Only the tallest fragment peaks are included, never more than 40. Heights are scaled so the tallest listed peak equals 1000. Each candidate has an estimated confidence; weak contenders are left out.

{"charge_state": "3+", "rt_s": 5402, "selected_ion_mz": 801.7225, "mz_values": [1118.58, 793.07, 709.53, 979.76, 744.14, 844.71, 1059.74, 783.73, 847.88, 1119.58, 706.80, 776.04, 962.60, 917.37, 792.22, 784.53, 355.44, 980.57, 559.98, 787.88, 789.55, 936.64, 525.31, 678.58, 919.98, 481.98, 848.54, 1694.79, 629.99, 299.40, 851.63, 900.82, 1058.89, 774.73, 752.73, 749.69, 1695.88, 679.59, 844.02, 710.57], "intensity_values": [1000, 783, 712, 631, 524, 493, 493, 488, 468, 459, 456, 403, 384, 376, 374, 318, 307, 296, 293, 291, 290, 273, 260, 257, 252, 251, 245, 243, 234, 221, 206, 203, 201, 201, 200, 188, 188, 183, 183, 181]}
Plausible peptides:
  GTDDPC(pam)EQPAQLDPGVPPQVIR: 35%
  something unlisted: 65%
Observed mass: 2402.146 Da
Ions assigned:
355.44 → y6++
481.98 → y9++
709.53 → y6
710.57 → y6 isotope
744.14 → y14++
789.55 → b15-H2O++ or b7
847.88 → b16++
917.37 → b8
962.60 → y9
1058.89 → b20++
1694.79 → b16
1695.88 → b16 isotope

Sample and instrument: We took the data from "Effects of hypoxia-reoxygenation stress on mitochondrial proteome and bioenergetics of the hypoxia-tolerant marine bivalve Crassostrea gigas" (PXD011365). Source organism: Magallana gigas. The sample: material: gill mitochondria; extract: phosphoprotein-enriched mitochondrial proteins. Peptides were generated by digestion with trypsin. Ion dissociation was performed by CID. The fragment scans are low resolution (about ±0.5 m/z).